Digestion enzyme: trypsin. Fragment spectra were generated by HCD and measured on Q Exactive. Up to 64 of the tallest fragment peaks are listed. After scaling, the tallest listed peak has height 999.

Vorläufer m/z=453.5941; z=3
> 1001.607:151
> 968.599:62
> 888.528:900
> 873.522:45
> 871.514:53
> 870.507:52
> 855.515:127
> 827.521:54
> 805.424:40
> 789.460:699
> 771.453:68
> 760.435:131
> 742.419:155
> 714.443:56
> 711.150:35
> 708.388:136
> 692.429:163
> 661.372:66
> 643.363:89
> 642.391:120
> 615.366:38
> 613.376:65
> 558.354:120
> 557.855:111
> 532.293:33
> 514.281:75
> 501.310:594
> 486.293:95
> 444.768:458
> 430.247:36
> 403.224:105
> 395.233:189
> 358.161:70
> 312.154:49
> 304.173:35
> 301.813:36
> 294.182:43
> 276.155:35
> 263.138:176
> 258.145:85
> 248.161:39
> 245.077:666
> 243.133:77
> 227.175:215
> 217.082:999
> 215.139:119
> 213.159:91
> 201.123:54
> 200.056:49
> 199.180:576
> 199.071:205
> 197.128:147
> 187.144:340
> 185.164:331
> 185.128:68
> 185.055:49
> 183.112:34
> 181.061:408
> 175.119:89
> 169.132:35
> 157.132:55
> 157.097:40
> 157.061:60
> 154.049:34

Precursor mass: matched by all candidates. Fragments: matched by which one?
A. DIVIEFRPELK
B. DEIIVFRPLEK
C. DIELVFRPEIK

Option: B; peptide: DEIIVFRPLEK. The b and y ions that match come to 4 for A, 12 for B and 9 for C.

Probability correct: 0.99
Fragment ions: 185.164 [int(IV-CO)], 199.180 [int(II-CO)], 213.159 [int(IV)], 215.139 [int(EI-CO)], 217.082 [a2], 227.175 [int(II)], 243.133 [int(EI)], 245.077 [b2], 258.145 [y2-H2O], 276.155 [y2], 358.161 [b3], 395.233 [y6²⁺], 444.768 [y7²⁺], 486.293 [y4], 501.310 [y8²⁺], 557.855 [y9²⁺], 558.354 [y9²⁺+i], 642.391 [y5], 771.453 [y6-H2O], 789.460 [y6], 888.528 [y7], 1001.607 [y8]